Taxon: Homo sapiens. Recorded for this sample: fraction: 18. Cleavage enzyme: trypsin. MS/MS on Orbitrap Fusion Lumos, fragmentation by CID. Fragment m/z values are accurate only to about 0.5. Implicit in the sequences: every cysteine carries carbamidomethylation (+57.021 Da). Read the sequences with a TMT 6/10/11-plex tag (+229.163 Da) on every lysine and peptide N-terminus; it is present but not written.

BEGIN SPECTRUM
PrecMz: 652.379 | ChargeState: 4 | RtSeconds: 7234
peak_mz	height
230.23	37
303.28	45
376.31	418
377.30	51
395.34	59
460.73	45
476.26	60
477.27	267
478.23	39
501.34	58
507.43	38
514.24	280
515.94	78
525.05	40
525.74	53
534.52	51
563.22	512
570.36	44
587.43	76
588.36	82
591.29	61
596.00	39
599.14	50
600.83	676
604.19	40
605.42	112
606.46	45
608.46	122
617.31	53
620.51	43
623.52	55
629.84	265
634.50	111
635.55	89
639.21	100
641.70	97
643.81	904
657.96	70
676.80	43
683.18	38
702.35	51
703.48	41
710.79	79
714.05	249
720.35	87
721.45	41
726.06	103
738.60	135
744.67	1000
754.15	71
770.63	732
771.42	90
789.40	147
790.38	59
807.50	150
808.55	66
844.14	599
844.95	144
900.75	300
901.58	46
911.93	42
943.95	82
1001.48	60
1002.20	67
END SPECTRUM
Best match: RQATTIIADNIIFLSDQTK - 99%
Calculated monoisotopic mass: 2605.4845 Da | Share of listed intensity explained: 47% | Bond coverage: 10 of 18 | Organism: Homo sapiens
Ions assigned: y1 376.31, y1 isotope 377.30, y2 477.27, y2 isotope 478.23, b2 514.24, y3-H2O 587.43, y3-NH3 588.36, b9²⁺ 600.83, y3 605.42, y3 isotope 606.46, b11²⁺ 714.05, y4 720.35, y4 isotope 721.45, b12²⁺ 770.63, y5-H2O 789.40, y5-H2O isotope 790.38, y5 807.50, y5 isotope 808.55, b13²⁺ 844.14, b14²⁺ or b6 900.75, b15²⁺ 943.95